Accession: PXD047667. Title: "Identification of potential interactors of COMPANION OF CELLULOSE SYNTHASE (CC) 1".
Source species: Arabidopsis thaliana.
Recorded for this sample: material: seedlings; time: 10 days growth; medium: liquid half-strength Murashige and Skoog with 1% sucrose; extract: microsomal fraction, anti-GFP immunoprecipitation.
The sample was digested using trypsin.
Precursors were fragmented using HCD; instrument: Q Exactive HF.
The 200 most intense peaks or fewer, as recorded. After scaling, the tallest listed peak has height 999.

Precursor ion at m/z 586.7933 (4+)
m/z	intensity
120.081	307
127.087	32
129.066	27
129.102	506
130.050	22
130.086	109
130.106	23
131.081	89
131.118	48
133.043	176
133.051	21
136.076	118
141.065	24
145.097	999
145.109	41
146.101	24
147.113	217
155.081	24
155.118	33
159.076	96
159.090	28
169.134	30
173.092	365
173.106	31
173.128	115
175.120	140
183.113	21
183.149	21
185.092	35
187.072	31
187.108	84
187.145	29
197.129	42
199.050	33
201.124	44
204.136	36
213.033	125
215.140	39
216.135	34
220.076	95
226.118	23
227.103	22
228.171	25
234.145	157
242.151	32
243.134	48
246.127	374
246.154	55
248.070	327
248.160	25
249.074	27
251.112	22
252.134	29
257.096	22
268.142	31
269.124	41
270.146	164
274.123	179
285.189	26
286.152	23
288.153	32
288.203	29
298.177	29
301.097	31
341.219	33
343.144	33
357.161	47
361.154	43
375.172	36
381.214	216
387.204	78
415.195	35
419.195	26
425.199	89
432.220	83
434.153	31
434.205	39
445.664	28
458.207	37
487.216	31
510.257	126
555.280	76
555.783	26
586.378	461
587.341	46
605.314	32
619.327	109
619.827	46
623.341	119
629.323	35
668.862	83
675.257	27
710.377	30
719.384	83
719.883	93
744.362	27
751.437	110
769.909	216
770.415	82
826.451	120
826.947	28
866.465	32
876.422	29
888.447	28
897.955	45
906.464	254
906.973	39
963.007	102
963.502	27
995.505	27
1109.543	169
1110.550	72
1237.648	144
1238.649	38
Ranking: {"TASC[+57.0215]LC[+57.0215]LTTVKNEDKLEFSK": 0.99}
Modifications: carbamidomethylation on C4 and carbamidomethylation on C6
Theoretical neutral mass: 2343.1450 Da
Mass error: -0.4 ppm
Share of listed intensity explained: 74%
Peak annotations: 120.081 imm F, 129.102 y1-H2O, 130.086 y1-NH3, 130.106 y1-H2O 13C, 131.081 AS-CO internal, 133.043 imm C(cam), 141.065 AS-H2O internal, 145.097 a2, 146.101 a2 13C, 147.113 y1, 155.081 b2-H2O, 159.076 AS internal, 173.092 b2, 173.128 TV-CO internal, 183.113 TV-H2O internal, 187.145 LT-CO internal, 197.129 LT-H2O internal, 201.124 TV internal, 215.140 LT internal, 216.135 y2-H2O, 220.076 SC[+57.0215]-CO internal, 228.171 VK internal, 234.145 y2, 243.134 LE internal, 246.127 C[+57.0215]L-CO internal, 248.070 SC[+57.0215] internal, 249.074 SC[+57.0215] internal 13C, 274.123 C[+57.0215]L internal, 343.144 SC[+57.0215]L-H2O internal, 357.161 C[+57.0215]LT-H2O internal, 361.154 SC[+57.0215]L internal, 375.172 C[+57.0215]LT internal, 381.214 y3, 387.204 LC[+57.0215]L internal, 434.153 C[+57.0215]LC[+57.0215] internal, 487.216 KNED internal, 510.257 y4, 555.280 y9 2+, 555.783 y9 2+ 13C, 619.327 y10 2+, 619.827 y10 2+ 13C, 623.341 y5, 668.862 y11 2+, 675.257 b6-H2O, 710.377 y12-H2O 2+, 719.384 y12 2+, 719.883 y12 2+ 13C, 751.437 y6, 769.909 y13 2+, 770.415 y13 2+ 13C, 826.451 y14 2+, 826.947 y14 2+ 13C, 866.465 y7, 897.955 y15-NH3 2+, 906.464 y15 2+, 906.973 y15 2+ 13C, 963.007 y16 2+, 963.502 y16 2+ 13C, 995.505 y8, 1109.543 y9, 1110.550 y9 13C, 1237.648 y10, 1238.649 y10 13C